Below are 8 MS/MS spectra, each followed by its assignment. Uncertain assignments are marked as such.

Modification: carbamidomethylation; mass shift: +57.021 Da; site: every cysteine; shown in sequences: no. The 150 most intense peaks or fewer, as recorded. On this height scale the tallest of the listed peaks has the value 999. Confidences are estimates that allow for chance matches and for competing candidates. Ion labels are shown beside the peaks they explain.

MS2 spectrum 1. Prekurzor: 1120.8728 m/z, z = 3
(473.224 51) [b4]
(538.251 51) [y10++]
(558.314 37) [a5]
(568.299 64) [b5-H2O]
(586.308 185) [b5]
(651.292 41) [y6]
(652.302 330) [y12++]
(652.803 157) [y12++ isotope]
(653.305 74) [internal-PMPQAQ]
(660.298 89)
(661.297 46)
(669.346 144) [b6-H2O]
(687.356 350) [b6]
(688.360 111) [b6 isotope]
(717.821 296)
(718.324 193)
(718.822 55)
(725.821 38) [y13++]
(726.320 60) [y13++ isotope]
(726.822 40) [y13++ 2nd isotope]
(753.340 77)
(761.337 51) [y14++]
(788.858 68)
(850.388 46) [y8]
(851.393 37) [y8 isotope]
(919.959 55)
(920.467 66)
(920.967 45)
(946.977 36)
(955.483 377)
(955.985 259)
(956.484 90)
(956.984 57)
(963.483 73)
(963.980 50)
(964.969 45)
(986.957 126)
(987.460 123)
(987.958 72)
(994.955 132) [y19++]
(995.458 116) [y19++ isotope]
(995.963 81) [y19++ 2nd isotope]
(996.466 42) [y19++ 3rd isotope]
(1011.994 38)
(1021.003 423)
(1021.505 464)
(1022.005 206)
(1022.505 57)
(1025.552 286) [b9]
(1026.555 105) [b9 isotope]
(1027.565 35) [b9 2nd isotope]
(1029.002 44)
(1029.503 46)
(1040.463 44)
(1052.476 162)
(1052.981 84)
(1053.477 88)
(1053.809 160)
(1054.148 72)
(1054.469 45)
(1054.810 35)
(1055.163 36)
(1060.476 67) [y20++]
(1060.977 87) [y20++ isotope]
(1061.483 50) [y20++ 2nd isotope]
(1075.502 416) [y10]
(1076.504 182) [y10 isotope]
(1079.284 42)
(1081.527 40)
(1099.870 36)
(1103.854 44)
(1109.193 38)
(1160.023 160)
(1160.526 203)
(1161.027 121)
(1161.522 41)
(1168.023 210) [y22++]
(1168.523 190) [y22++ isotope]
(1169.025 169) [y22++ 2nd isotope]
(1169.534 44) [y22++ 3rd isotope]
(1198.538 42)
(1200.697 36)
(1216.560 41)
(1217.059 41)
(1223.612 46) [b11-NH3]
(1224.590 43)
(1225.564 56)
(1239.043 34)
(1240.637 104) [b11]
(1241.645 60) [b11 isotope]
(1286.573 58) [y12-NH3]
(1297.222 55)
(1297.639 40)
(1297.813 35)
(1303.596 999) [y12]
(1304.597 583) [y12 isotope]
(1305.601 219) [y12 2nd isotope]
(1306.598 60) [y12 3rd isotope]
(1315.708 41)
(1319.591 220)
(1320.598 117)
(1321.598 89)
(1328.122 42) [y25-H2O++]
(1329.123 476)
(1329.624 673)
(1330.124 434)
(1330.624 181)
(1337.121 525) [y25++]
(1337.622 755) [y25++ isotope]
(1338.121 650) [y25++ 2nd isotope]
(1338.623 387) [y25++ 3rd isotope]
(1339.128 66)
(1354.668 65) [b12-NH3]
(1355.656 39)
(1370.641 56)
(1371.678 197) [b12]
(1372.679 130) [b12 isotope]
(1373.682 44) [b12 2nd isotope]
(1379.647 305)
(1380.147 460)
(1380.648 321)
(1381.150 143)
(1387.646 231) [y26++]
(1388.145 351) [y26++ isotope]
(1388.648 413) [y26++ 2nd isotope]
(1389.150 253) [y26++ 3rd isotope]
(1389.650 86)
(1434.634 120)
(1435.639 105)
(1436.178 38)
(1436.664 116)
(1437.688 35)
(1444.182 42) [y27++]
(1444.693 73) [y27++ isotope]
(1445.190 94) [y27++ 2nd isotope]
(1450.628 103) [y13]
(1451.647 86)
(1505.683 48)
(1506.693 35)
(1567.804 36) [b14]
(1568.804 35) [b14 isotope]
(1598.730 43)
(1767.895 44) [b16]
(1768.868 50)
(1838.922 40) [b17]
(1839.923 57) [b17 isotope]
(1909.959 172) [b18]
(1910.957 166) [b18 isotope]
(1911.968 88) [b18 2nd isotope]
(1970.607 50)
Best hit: ETEIITPQISQMPVEAAAM(ox)PMPQAQSTDSNK at M+1
Confidence: 0.85

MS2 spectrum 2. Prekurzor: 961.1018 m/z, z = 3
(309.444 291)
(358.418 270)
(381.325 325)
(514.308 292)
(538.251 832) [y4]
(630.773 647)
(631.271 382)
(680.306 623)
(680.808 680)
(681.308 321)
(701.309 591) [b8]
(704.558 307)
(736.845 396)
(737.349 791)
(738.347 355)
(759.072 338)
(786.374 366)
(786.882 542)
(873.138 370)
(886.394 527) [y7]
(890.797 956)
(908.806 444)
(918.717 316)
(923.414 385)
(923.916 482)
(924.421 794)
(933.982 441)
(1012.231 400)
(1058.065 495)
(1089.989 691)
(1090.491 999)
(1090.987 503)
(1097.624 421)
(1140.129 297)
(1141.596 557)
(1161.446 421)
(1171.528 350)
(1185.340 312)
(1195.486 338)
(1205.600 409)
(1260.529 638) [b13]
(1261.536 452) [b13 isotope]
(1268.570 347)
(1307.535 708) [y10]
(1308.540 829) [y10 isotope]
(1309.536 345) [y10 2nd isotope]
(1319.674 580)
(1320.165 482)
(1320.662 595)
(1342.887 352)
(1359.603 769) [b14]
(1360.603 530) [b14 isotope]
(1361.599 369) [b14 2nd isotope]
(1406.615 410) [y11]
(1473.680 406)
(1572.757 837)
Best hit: MGQGAGQAMEDAIVLVNCFNAYDFEK at M+3
Confidence: 0.90

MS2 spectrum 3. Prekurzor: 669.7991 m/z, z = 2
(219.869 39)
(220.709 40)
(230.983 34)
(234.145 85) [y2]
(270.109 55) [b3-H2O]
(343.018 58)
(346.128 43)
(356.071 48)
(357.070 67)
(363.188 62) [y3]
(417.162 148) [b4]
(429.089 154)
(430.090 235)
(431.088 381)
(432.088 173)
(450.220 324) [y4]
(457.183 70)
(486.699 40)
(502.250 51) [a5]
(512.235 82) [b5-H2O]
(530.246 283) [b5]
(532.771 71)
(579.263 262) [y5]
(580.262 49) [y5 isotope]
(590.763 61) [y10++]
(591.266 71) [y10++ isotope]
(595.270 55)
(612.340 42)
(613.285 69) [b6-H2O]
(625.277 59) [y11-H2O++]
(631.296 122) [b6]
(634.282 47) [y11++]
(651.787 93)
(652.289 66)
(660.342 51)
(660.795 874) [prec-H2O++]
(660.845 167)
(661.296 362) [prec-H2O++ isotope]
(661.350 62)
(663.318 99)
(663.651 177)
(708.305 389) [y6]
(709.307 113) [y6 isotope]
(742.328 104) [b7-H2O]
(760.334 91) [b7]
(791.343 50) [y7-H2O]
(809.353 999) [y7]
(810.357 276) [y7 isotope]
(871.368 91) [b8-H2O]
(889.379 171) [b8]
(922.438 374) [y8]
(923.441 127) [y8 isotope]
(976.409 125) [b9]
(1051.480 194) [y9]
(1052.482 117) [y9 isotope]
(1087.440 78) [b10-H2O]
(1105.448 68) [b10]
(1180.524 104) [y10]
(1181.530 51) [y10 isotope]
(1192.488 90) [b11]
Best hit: ASEELTEESESK
Confidence: 0.99

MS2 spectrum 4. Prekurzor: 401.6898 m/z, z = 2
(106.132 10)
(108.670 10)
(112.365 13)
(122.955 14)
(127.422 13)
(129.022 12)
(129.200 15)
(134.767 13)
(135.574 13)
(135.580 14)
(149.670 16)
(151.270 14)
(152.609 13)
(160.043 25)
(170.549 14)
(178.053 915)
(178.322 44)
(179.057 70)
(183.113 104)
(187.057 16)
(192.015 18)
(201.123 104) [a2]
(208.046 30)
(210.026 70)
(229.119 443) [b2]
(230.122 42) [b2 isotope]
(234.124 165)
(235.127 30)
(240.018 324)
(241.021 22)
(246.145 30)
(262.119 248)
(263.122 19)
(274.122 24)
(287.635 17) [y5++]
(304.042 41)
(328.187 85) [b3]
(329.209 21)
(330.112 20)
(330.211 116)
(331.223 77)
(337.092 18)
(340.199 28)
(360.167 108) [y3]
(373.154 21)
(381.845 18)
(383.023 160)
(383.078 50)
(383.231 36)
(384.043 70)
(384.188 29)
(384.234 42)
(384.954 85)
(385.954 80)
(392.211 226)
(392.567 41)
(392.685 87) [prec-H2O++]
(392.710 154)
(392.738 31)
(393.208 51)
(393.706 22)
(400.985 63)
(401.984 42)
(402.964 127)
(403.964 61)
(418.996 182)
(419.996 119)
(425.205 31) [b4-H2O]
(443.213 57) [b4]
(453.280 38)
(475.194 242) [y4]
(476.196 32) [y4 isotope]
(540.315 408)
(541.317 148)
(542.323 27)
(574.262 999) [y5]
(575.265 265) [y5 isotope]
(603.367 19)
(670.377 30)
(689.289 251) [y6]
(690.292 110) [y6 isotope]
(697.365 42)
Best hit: IDVDFGH
Confidence: 0.90

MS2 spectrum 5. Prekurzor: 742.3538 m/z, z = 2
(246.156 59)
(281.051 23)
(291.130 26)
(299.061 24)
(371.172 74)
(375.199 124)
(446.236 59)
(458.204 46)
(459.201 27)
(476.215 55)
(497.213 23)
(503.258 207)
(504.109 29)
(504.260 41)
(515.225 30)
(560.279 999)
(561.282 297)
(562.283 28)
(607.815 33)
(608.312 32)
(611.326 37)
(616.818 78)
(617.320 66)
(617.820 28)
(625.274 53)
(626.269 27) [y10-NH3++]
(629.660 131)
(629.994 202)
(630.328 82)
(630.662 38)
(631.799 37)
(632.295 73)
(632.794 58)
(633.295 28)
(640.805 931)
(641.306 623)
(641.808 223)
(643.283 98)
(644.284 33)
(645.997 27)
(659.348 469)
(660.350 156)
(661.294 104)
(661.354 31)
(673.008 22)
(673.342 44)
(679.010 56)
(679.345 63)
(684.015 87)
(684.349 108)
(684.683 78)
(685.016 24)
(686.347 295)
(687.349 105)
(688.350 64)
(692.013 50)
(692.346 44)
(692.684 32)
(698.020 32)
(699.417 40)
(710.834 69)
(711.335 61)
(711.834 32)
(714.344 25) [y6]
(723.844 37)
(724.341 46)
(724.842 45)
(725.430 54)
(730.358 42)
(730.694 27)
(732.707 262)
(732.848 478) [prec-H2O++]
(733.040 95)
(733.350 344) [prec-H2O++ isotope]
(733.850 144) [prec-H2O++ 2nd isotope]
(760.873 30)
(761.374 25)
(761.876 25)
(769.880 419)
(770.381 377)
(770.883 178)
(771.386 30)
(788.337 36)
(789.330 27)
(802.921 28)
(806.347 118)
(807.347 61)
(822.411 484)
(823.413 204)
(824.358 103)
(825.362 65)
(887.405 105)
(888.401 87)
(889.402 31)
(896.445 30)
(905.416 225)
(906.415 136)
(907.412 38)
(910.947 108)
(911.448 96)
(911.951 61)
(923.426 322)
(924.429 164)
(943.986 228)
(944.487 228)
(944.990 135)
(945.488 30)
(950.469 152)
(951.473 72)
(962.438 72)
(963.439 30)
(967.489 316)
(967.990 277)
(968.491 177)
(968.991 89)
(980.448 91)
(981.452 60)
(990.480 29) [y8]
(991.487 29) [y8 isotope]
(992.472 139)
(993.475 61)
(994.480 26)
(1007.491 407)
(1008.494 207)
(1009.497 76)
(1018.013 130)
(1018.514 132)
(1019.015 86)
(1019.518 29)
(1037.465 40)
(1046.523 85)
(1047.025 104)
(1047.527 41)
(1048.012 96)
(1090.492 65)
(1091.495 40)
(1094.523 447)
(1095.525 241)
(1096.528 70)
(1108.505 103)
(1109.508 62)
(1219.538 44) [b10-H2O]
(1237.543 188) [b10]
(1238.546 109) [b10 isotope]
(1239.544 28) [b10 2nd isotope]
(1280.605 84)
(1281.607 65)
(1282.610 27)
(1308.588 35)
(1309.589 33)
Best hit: ITDYYLDHTDVK at M+1
Confidence: 0.30

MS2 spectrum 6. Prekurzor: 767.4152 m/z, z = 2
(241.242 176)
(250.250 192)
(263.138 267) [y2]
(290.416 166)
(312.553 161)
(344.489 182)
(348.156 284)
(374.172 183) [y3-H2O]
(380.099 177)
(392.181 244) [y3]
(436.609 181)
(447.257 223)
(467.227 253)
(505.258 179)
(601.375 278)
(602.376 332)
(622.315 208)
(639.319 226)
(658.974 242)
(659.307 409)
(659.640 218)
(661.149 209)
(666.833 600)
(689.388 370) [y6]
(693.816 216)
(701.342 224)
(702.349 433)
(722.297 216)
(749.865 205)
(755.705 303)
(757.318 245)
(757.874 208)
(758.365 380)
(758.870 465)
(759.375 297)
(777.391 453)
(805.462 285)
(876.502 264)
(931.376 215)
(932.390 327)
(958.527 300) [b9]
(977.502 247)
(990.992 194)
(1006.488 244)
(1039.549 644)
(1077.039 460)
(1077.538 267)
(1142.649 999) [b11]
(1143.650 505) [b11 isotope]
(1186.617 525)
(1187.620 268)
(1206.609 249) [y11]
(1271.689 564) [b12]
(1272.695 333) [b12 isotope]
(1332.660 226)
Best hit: TLLTEGMVLAIEPF
Confidence: 0.90

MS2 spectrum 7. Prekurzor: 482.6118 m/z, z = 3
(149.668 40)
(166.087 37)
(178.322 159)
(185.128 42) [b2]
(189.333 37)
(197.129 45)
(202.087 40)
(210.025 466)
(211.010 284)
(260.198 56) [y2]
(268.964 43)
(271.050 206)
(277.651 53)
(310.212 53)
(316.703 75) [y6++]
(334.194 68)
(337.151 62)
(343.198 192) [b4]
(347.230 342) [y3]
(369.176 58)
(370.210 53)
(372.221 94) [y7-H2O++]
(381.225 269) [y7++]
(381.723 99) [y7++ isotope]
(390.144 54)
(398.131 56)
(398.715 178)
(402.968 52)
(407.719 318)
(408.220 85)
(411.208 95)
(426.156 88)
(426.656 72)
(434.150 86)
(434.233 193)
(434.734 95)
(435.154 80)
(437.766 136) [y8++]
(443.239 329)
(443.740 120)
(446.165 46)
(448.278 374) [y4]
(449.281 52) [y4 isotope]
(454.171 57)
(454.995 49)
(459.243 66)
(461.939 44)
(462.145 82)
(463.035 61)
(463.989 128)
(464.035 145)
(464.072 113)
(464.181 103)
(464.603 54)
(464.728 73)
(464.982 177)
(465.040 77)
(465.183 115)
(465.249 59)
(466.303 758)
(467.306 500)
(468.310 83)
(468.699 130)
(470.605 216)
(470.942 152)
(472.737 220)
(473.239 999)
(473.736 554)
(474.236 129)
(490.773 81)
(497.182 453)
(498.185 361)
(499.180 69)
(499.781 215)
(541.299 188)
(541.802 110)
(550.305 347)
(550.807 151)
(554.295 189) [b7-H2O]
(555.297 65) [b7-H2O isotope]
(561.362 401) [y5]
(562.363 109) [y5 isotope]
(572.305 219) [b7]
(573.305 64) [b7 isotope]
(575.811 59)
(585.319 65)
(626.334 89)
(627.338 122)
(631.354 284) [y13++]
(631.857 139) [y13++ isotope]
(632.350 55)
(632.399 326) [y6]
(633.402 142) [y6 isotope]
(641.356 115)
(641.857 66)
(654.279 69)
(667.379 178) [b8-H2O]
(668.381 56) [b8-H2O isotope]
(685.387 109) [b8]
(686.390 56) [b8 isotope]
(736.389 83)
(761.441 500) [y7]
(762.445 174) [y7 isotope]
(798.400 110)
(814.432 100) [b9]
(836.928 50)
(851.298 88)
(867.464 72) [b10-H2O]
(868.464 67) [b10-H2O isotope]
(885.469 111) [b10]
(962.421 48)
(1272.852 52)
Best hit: LATGASAIEAITSLK
Confidence: 0.99

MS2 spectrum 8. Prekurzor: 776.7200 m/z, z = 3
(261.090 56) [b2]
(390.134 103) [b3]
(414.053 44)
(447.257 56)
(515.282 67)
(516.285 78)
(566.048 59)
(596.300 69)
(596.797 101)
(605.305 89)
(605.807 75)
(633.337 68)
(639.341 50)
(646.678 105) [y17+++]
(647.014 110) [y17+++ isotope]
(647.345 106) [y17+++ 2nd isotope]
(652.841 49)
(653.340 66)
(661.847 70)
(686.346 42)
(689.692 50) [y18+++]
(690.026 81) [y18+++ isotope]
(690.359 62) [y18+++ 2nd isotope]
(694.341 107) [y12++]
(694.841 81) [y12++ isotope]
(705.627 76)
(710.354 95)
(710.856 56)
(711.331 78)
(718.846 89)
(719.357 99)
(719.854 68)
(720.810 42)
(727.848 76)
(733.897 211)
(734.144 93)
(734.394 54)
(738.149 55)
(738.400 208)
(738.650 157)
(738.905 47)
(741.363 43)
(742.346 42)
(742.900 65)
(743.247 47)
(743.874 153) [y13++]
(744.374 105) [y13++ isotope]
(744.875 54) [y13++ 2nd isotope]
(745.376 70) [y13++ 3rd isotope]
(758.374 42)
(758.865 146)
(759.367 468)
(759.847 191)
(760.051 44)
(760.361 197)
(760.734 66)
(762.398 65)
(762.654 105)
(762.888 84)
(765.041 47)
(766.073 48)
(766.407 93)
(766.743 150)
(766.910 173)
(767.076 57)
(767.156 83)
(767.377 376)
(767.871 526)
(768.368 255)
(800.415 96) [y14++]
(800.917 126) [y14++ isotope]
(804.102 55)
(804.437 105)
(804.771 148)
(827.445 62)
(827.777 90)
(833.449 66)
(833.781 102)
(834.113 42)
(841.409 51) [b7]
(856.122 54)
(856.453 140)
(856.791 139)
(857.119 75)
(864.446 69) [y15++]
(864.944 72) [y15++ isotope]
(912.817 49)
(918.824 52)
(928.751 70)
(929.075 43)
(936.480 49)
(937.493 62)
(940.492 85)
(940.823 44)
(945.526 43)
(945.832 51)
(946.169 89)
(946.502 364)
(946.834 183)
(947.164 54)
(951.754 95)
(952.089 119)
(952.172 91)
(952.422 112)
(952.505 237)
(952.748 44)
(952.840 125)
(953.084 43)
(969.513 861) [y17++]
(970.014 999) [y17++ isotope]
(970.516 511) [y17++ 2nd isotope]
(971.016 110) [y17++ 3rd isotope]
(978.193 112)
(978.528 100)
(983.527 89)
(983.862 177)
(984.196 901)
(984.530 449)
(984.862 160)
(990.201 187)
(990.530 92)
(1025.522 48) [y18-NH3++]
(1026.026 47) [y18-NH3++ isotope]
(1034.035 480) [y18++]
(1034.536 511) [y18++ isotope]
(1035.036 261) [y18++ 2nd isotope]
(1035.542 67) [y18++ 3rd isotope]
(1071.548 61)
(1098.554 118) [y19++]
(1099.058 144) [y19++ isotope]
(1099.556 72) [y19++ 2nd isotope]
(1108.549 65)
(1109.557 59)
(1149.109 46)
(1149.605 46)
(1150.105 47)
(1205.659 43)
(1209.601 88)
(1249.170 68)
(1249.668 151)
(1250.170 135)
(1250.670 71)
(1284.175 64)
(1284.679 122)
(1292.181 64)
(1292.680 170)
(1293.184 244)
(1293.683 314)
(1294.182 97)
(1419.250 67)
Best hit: MEEPLQIVSVIDAHFQNSNR at M+1
Confidence: 0.80

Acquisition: The sample was taken from Staphylococcus aureus. Sample conditions: strain: USA300 JE2; material: cells; medium: tryptic soy agar with 100 mM MgCl2; time: 24 h growth; extract: streptavidin enrichment of probe-labelled proteins. Proteolysis: trypsin. Peptides were fragmented with CID and the spectra were recorded on LTQ Orbitrap.